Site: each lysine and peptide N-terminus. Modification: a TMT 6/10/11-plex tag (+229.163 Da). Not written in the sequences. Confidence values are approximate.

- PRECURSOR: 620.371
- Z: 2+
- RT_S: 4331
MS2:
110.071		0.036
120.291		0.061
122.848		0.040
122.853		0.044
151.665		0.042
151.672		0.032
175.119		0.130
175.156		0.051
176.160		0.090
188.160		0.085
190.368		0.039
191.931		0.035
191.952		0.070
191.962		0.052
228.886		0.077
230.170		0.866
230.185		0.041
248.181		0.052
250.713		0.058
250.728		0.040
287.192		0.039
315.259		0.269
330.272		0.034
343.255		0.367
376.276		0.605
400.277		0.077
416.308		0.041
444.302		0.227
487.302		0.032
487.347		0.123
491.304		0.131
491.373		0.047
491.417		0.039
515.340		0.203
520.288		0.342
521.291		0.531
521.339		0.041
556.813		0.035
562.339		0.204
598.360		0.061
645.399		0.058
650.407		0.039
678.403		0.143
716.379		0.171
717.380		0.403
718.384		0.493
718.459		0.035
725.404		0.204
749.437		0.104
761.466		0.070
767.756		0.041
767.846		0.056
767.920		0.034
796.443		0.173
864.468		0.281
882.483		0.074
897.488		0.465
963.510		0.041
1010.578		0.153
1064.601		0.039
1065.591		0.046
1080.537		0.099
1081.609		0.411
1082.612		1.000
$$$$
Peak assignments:
376.276: y_1
491.304: y_2
562.339: y_3
725.404: y_4
796.443: y_5
897.488: y_6
343.255: b_1
444.302: b_2
515.340: b_3
678.403: b_4
749.437: b_5
864.468: b_6
315.259: a_1
416.308: a_2
487.347: a_3
650.407: a_4
230.170: intact tag
Sequence: ITAYADK
Estimated confidence: high
Modifications: only the fixed ones
Molecular formula: C51[13C]8H96N10[15N]2O16
Calculated monoisotopic mass: 1238.7276 Da
Share of listed intensity explained: 44%
Backbone bonds with an ion: 6 of 6
Protein's organism: Lacticaseibacillus rhamnosus

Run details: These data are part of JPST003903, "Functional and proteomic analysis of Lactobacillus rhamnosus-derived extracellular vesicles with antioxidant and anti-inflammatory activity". Taxonomy: Lacticaseibacillus rhamnosus. The sample: strain: BS-Pro-8 (KCTC 15876BP); material: bacterial vesicles (extracellular vesicles and cell-derived vesicles, pooled); method: TMT 6-plex, nano-LC C18, Orbitrap Exploris 480; tmt channels: extracellular vesicles and cell-derived vesicles. Proteins were proteolysed with trypsin. Ion dissociation was performed by HCD.